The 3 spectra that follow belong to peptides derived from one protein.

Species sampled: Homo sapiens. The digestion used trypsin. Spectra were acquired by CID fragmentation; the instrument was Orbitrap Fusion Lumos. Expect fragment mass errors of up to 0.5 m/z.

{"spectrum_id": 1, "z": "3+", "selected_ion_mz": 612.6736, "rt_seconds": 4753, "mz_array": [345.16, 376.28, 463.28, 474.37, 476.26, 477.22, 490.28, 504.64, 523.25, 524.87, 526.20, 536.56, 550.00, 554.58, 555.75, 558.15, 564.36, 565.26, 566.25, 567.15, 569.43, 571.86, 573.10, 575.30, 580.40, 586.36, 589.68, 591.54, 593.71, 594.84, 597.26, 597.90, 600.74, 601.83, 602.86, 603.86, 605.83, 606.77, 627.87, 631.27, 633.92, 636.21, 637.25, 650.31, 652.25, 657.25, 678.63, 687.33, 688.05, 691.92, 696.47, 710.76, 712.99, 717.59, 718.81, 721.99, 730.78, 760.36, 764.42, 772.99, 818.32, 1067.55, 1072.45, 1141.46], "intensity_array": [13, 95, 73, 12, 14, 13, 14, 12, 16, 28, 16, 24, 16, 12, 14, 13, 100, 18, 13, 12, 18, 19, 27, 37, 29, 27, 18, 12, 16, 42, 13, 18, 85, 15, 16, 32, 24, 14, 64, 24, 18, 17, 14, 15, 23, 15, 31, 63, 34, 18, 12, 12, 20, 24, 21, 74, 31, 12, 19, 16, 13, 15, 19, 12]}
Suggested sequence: FQEAVGQAGAISITSK[TMT6plex], probability 99%
Peaks accounted for: 376.28 y1, 463.28 y2, 564.36 y3, 764.42 y5, 602.86 y10^2, 476.26 b4, 575.30 b5, 760.36 b7, 1072.45 b11, 580.40 b12^2, 687.33 b14^2, 730.78 b15^2, 627.87 b13-H2O^2, 678.63 b14-H2O^2, 721.99 b15-H2O^2, 565.26 y3 iso1

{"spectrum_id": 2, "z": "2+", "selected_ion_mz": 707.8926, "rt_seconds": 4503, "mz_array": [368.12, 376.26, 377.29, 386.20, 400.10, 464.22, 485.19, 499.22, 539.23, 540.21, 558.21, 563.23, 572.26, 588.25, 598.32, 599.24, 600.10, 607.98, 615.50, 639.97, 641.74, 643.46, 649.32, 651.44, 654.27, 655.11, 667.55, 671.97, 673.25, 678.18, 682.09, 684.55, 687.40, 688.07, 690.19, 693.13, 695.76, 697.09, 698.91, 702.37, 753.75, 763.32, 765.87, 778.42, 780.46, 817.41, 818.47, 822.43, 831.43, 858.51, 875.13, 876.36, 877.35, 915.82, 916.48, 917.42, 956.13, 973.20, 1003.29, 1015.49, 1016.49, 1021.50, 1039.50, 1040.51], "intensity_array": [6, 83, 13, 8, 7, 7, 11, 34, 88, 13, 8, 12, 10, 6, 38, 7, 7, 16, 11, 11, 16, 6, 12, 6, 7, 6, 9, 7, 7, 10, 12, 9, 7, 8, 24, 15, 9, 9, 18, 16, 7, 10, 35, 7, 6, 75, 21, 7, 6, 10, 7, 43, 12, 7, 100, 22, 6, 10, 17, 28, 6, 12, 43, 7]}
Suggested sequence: ISAQVVDYYK[TMT6plex], probability 99%
Peaks accounted for: 376.26 y1, 539.23 y2, 702.37 y3, 817.41 y4, 916.48 y5, 1015.49 y6, 572.26 y7^2, 607.98 y8^2, 651.44 y9^2, 400.10 b4, 499.22 b5, 598.32 b6, 876.36 b8, 1039.50 b9, 1021.50 b9-H2O, 698.91 precursor-H2O^2, 377.29 y1 iso1, 540.21 y2 iso1, 599.24 b6 iso1, 818.47 y4 iso1, 877.35 b8 iso1, 917.42 y5 iso1, 1016.49 y6 iso1, 1040.51 b9 iso1

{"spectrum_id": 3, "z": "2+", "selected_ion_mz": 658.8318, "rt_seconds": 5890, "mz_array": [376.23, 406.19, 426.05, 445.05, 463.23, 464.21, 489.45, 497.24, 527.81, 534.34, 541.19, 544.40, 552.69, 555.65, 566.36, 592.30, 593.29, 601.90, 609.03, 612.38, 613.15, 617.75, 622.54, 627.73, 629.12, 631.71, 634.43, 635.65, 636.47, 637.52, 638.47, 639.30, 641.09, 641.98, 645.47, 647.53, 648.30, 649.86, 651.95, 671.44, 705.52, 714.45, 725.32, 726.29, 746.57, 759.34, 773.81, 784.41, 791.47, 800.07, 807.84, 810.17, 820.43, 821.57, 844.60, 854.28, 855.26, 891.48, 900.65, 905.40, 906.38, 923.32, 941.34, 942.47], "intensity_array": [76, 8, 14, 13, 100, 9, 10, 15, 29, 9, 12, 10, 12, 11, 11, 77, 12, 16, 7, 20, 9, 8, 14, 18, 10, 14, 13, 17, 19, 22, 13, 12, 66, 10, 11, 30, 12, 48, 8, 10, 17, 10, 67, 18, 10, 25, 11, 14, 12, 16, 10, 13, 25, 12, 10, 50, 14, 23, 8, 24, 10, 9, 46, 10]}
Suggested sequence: DFYADLESK[TMT6plex], probability 99%
Peaks accounted for: 376.23 y1, 463.23 y2, 592.30 y3, 705.52 y4, 820.43 y5, 891.48 y6, 527.81 y7^2, 426.05 b3, 497.24 b4, 725.32 b6, 854.28 b7, 941.34 b8, 923.32 b8-H2O, 649.86 precursor-H2O^2, 464.21 y2 iso1, 593.29 y3 iso1, 726.29 b6 iso1, 821.57 y5 iso1, 855.26 b7 iso1, 942.47 b8 iso1

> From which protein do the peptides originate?
Tyrosine-protein phosphatase non-receptor type 23 (PTPN23, Q9H3S7).